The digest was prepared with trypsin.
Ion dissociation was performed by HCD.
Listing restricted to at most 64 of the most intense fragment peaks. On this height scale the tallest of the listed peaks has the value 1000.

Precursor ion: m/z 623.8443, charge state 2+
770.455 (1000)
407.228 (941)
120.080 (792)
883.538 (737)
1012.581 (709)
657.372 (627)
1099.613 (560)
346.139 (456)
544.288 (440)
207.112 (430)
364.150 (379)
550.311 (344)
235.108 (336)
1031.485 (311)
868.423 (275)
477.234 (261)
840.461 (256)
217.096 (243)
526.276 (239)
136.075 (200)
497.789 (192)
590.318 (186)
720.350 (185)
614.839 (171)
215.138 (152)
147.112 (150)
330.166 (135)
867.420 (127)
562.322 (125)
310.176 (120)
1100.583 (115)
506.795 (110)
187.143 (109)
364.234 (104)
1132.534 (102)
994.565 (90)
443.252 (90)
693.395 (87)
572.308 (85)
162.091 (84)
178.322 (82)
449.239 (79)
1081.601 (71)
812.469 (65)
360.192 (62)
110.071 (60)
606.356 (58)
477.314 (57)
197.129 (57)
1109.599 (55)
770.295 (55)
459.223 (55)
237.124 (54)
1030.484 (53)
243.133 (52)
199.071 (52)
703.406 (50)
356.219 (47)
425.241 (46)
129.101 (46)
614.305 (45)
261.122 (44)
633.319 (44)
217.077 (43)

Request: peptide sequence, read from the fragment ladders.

The precursor ion at m/z 623.8443 carries charge 2+, so its neutral mass is 1245.674 Da.

The y series goes from the C-terminus, and its starting value is water plus a proton (19.018):
y1 147.112: +128.094 = K
y2 310.176: +163.064 = Y
y3 407.228: +97.052 = P
y4 544.288: +137.060 = H
y5 657.372: +113.084 = L/I
y6 770.455: +113.083 = L/I
y7 883.538: +113.083 = L/I
y8 1012.581: +129.043 = E
y9 1099.613: +87.032 = S
MH+ - last y ion: 147.07 = F

b series, N-terminal residue first, counted from a proton (1.007):
b2 235.108: +234.101 = a gap, perhaps A + Y, or F + S, or H + P
b3 364.150: +129.042 = E
b4 477.234: +113.084 = L/I
b5 590.318: +113.084 = L/I
b6 703.406: +113.088 = L/I
b7 840.461: +137.055 = H
b9 1100.583: +260.122 = a gap, perhaps L/I + M(+15.99), or P + Y
Step from the final b ion to the whole peptide (MH+ - H2O): 128.09 = K

This spectrum was matched to FSELLIHPYK, which has a computed mass of 1245.676 Da. Telling L from I takes more than these masses.

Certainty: high, 99%
Peak labels: 147.112 is y1, 310.176 is y2, 407.228 is y3, 544.288 is y4, 657.372 is y5, 770.455 is y6, 883.538 is y7, 1012.581 is y8, 506.795 is y8 2+, 1099.613 is y9, 550.311 is y9 2+, 235.108 is b2, 364.150 is b3, 477.234 is b4, 590.318 is b5, 703.406 is b6, 840.461 is b7, 1100.583 is b9, 129.101 is y1-H2O, 526.276 is y4-H2O, 994.565 is y8-H2O, 497.789 is y8-H2O 2+, 1081.601 is y9-H2O, 217.096 is b2-H2O, 346.139 is b3-H2O, 459.223 is b4-H2O, 572.308 is b5-H2O, 207.112 is a2, 449.239 is a4, 562.322 is a5, 812.469 is a7, 614.839 is precursor-H2O 2+, 243.133 is EL internal, 261.122 is PY internal, 330.166 is SEL internal, 356.219 is ELL internal, 364.234 is LIH internal, 443.252 is SELL internal, 477.314 is LLIH internal, 110.071 is imm(H), 120.080 is imm(F), 136.075 is imm(Y)
Further peaks fit a co-eluting peptide: LTYFSEELSR [z=2] - 215.138 is b2, 633.319 is y5, 720.350 is y6, 867.420 is y7, 1030.484 is y8